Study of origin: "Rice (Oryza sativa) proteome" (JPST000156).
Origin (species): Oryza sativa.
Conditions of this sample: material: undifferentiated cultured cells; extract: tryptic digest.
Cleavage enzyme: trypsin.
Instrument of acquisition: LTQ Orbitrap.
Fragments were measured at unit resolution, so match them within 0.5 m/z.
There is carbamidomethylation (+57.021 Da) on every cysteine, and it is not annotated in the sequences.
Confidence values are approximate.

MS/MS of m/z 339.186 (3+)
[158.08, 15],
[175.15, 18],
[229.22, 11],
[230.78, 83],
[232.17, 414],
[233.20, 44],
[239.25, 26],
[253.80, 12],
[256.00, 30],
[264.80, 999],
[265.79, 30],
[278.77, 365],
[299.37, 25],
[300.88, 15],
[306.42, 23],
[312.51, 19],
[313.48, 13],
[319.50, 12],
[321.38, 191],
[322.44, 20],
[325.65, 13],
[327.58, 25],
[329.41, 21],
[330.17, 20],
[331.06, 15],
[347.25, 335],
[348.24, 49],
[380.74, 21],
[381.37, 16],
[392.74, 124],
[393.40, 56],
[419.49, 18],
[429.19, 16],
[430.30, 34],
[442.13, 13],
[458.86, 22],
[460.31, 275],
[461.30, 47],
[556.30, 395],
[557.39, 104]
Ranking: {"VRYHLDGR": "99%"}
Explained intensity: 56% | Cleavages seen: 6 of 7 | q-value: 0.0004 | Source protein: Small ribosomal subunit protein eS7 (RPS7, Q8LJU5) | Position in protein: 141-148 | Taxon: Oryza sativa | Measured neutral mass: 1014.536 Da | Stretches of unproven order: G7-R8
Peak identities: y4^2 230.78 | y2 232.17 | b2-NH3 239.25 | b4^2 278.77 | y5^2 299.37 | y3 347.25 | y6^2 380.74 | b6^2 392.74 | y7^2 458.86 | y4 460.31 | y4 isotope 461.30 | b4 556.30 | b4 isotope 557.39